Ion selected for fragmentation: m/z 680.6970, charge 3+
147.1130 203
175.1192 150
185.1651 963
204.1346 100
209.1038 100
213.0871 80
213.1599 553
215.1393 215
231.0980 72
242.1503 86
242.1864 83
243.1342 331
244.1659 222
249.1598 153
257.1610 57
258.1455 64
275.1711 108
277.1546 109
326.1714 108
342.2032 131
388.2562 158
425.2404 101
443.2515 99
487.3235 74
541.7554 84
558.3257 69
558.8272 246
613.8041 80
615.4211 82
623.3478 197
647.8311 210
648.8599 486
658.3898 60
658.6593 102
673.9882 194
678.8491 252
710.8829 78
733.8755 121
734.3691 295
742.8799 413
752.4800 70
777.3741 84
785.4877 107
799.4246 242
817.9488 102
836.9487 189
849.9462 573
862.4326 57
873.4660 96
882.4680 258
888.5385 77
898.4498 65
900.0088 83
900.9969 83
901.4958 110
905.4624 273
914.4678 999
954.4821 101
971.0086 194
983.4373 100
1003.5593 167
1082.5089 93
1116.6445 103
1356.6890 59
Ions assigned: {"y1 +K": 147.1130, "y2 +Q": 275.1711, "y3 +L": 388.2562, "y4 +V": 487.3235, "y4²⁺": 244.1659, "y5 +K": 615.4211, "y6 +H": 752.4800, "y11": 1356.6890, "y11²⁺": 678.8491, "y12²⁺ +Q": 742.8799, "y13²⁺ +I": 799.4246, "y14²⁺ +T": 849.9462, "y15²⁺ +E": 914.4678, "y16²⁺ +L": 971.0086, "b2 +VL": 213.1599, "b3 +E": 342.2032, "b4 +T": 443.2515, "y2-H2O": 257.1610, "y2-NH3": 258.1455, "y12-CH4SO²⁺": 710.8829, "y12-H2O²⁺": 733.8755, "y12-NH3²⁺": 734.3691, "y14-CH4SO²⁺": 817.9488, "y15-CH4SO²⁺": 882.4680, "y15-H2O²⁺": 905.4624, "b4-H2O": 425.2404, "a2": 185.1651, "int. ET-H2O": 213.0871, "int. TI": 215.1393, "int. ET": 231.0980, "int. IQ": 242.1503, "int. LE": 243.1342}
Plausible peptides:
1. VLETIQAQM(ox)EEHKVLQK [0.99]
Modifications: oxidation on M9
Bond coverage: 12 of 16
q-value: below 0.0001
Source protein: Short stop, isoform H (shot, A1Z9J3)
Residues: 7780-7796
Neutral mass: 2039.069 Da

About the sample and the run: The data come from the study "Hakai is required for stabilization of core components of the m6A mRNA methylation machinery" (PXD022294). The sample was taken from Drosophila melanogaster. Sample conditions: strain: S2R+; material: cells; genotype: control knockdown (lacZ dsRNA). The proteins had been digested by trypsin. The spectra come from Q Exactive Plus, and fragmentation was by HCD.